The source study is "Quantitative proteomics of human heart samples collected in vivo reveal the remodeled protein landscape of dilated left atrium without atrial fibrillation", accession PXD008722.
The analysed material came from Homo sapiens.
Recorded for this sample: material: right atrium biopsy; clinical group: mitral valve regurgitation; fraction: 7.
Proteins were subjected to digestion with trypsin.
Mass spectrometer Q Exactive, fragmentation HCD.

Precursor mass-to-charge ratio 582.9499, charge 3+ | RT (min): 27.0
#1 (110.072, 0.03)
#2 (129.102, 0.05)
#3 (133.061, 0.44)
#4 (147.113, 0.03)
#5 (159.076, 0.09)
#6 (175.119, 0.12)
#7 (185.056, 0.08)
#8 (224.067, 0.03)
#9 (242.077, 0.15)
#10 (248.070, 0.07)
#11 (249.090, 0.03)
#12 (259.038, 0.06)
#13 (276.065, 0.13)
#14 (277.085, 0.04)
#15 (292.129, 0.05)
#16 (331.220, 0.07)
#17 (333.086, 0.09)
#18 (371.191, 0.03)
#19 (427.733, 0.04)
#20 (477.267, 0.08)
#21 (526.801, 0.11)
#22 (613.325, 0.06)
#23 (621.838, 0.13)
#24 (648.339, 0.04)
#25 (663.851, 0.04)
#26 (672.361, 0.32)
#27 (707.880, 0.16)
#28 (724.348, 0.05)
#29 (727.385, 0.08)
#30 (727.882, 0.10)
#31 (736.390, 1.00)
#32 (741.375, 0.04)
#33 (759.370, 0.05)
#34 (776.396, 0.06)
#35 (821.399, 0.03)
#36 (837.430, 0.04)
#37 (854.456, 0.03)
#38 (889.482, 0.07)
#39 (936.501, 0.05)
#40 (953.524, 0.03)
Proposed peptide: DC(cam)GATW(kyn)VVLGHSERR (strong)
Elemental formula: C72H115N25O24S
Calculated mass: 1745.8268 Da
Backbone bonds with an ion: 10 of 14
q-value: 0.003
From protein: Triosephosphate isomerase (TPI1, P60174)
Neutral mass: 1745.828 Da
Fragment assignments: 175.119 [y1+] | 331.220 [y2+] | 741.375 [y6+] | 371.191 [y6++] | 854.456 [y7+] | 427.733 [y7++] | 953.524 [y8+] | 477.267 [y8++] | 526.801 [y9++] | 621.838 [y10++] | 672.361 [y11++] | 707.880 [y12++] | 736.390 [y13++] | 276.065 [b2+] | 333.086 [b3+] | 724.348 [y6-NH3+] | 837.430 [y7-NH3+] | 936.501 [y8-NH3+] | 613.325 [y10-NH3++] | 663.851 [y11-NH3++] | 727.385 [y13-H2O++] | 727.882 [y13-NH3++] | 248.070 [a2+] | 292.129 [int(TW(kyn))] | 110.072 [imm(H)]